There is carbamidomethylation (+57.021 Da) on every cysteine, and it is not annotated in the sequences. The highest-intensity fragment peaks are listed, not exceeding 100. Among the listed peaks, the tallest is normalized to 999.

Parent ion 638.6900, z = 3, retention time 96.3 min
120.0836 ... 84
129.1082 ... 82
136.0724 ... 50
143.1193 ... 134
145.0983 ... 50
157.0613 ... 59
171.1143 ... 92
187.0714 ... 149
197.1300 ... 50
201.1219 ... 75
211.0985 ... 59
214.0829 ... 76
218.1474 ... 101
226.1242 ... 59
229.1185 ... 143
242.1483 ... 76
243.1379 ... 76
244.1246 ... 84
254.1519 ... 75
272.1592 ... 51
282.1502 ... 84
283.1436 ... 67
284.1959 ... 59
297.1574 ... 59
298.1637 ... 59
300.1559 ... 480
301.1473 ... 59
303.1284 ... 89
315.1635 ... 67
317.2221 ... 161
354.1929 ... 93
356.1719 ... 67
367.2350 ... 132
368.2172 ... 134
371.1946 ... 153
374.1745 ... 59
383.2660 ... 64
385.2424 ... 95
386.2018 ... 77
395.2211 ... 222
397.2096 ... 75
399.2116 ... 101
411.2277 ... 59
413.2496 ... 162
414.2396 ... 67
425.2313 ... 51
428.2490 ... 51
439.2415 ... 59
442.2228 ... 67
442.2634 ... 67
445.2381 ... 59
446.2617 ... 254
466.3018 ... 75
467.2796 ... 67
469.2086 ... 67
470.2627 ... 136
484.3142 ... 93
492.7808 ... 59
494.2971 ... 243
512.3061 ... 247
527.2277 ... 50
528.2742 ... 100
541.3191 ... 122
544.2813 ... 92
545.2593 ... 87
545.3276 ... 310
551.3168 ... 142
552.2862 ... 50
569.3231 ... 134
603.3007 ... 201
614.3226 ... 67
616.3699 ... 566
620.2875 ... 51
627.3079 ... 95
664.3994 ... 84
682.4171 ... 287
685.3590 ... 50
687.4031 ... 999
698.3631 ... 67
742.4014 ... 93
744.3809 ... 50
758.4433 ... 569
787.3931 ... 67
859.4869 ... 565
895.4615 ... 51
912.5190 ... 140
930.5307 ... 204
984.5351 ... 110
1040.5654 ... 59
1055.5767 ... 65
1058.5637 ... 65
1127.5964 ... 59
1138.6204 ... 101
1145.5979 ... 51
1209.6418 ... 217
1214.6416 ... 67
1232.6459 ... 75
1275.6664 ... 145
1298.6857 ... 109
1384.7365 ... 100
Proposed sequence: EGLLVGISSGAATAAAVEVAK
Reliability: confident, 99%
Modifications: none
Elemental formula: C83H144N22O29
Monoisotopic mass: 1913.0470 Da
Precursor mass error: +0.6 ppm
Intensity explained: 67%
Bonds covered: 16 of 20
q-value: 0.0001
Precursor neutral mass: 1913.048 Da
Residues whose order the peaks leave open: E1-G2, L4-V5, G10-A11, A20-K21
Annotated peaks: 143.1193 GL-CO internal | 171.1143 GL internal | 187.0714 b_2+ | 201.1219 y_2-NH3+ | 218.1474 y_2+ | 229.1185 VE internal | 242.1483 AAV internal | 272.1592 a_3+ | 282.1502 b_3-H2O+ | 284.1959 GLL internal | 300.1559 b_3+ | 303.1284 SSGA internal | 315.1635 AATA internal | 317.2221 y_3+ | 371.1946 AAVE internal | 383.2660 GLLV internal | 395.2211 b_4-H2O+ | 428.2490 y_4-H2O+ | 446.2617 y_4+ | 484.3142 a_5+ | 492.7808 y_11-NH3++ | 494.2971 b_5-H2O+ | 512.3061 b_5+ | 545.3276 y_5+ | 551.3168 b_6-H2O+ | 569.3231 b_6+ | 616.3699 y_6+ | 664.3994 b_7-H2O+ | 682.4171 b_7+ | 687.4031 y_7+ | 742.4014 y_17-H2O++ | 758.4433 y_8+ | 859.4869 y_9+ | 912.5190 y_10-H2O+ | 930.5307 y_10+ | 984.5351 b_11+ | 1040.5654 y_12-H2O+ | 1055.5767 b_12+ | 1058.5637 y_12+ | 1127.5964 y_13-H2O+ | 1138.6204 b_13-H2O+ | 1145.5979 y_13+ | 1209.6418 b_14-H2O+ | 1214.6416 y_14-H2O+ | 1232.6459 y_14+ | 1298.6857 b_15+ | 1384.7365 y_16-H2O+

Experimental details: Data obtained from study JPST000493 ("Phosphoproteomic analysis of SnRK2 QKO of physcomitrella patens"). Recorded for this sample: organism: Physcomitrella patens. Peptides were generated by digestion with trypsin. MS instrument: TripleTOF 5600.